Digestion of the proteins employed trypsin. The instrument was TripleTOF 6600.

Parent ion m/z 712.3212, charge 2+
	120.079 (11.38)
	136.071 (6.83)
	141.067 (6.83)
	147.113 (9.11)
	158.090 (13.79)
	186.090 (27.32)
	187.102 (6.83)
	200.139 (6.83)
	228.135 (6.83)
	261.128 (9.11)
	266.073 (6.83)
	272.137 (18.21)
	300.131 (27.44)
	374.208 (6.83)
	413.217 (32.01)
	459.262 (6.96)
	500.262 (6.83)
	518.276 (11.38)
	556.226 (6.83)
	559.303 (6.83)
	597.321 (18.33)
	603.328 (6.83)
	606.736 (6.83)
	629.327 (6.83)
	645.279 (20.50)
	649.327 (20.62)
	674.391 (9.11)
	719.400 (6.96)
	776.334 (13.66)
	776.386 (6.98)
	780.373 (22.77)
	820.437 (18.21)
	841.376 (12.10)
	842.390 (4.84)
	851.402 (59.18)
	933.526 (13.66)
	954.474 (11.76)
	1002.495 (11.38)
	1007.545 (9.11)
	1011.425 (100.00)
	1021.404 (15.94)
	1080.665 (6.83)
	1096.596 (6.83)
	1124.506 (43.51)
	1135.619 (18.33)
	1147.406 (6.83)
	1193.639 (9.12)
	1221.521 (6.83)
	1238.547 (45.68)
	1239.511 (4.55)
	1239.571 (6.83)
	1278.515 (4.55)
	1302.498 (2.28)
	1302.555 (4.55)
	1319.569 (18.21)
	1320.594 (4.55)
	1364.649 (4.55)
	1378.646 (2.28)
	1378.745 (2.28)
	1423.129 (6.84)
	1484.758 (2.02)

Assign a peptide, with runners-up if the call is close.
#1 NANLC(+57.02)AMMEEIK [high]

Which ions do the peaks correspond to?
y1 147.113; a2 158.090; b2 186.090; NL-CO internal 200.139; NL internal 228.135; a3 272.137; b3 300.131; b4 413.217; y4-H2O 500.262; y4 518.276; b5-NH3 556.226; y5 649.327; y6 780.373; y7 851.402; y8 1011.425; y9 1124.506; b10-NH3 1147.406; y10-NH3 1221.521; y10 1238.547